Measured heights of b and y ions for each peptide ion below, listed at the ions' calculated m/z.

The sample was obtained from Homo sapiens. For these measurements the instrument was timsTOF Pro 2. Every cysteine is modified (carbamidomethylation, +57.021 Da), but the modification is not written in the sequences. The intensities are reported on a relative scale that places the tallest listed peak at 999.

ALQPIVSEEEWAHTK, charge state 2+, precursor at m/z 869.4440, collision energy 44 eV
	313.187 <638> [b3]
	456.257 <464> [y4]
	622.392 <839> [b6]
	642.336 <999> [y5]
	771.378 <669> [y6]
	900.421 <647> [y7]
	1029.464 <227> [y8]
	1116.496 <883> [y9]
	1215.564 <500> [y10]
	1328.648 <326> [y11]
	1425.701 <196> [y12]

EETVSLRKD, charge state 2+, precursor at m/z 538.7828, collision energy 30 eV
	259.092 <999> [b2]
	418.241 <730> [y3]
	531.325 <719> [y4]
	618.357 <591> [y5]
	717.425 <784> [y6]
	818.473 <634> [y7]

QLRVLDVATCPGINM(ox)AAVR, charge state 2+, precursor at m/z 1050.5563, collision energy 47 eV
	824.499 <260> [b7]
	847.445 <999> [y8]
	895.536 <690> [b8]
	1205.577 <731> [y11]
	1276.614 <942> [y12]
	1375.682 <942> [y13]
	1490.709 <609> [y14]

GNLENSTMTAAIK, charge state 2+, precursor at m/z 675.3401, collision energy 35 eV
	331.234 <452> [y3]
	503.319 <754> [y5]
	528.241 <710> [b5]
	615.273 <346> [b6]
	634.359 <408> [y6]
	735.407 <471> [y7]
	822.439 <722> [y8]
	936.482 <572> [y9]
	1065.525 <547> [y10]
	1178.609 <999> [y11]

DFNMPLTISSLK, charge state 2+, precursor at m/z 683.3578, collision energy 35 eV
	263.103 <190> [b2]
	347.229 <260> [y3]
	377.146 <467> [b3]
	434.261 <277> [y4]
	508.186 <252> [b4]
	547.345 <161> [y5]
	605.239 <183> [b5]
	648.393 <504> [y6]
	761.477 <230> [y7]
	858.529 <999> [y8]
	989.570 <173> [y9]
	1103.613 <247> [y10]

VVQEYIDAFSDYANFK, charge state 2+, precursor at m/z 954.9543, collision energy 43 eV
	294.181 <999> [y2]
	456.245 <834> [b4]
	619.309 <432> [b5]
	642.325 <500> [y5]
	732.393 <417> [b6]
	757.352 <437> [y6]
	844.384 <359> [y7]
	918.457 <398> [b8]
	991.452 <417> [y8]
	1062.489 <407> [y9]
	1065.525 <422> [b9]
	1152.557 <359> [b10]
	1177.516 <354> [y10]
	1290.600 <572> [y11]
	1453.663 <233> [y12]

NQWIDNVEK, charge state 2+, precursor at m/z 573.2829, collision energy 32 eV
	243.109 <634> [b2]
	276.155 <268> [y2]
	429.188 <432> [b3]
	489.267 <877> [y4]
	604.294 <914> [y5]
	717.378 <670> [y6]
	903.457 <999> [y7]

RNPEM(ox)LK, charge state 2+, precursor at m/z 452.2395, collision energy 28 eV
	271.151 <451> [b2]
	497.247 <826> [b4]
	633.328 <353> [y5]
	644.282 <999> [b5]
	757.366 <683> [b6]

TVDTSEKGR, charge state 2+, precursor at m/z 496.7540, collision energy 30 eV
	489.278 <350> [y4]
	504.230 <150> [b5]
	677.358 <999> [y6]
	818.389 <276> [b8]
	891.453 <186> [y8]

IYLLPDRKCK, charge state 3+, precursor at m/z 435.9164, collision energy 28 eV
	277.155 <651> [b2]
	353.687 <999> [y5++]
	591.340 <490> [y4]
	600.376 <567> [b5]
	706.366 <857> [y5]
	715.403 <986> [b6]
	803.419 <477> [y6]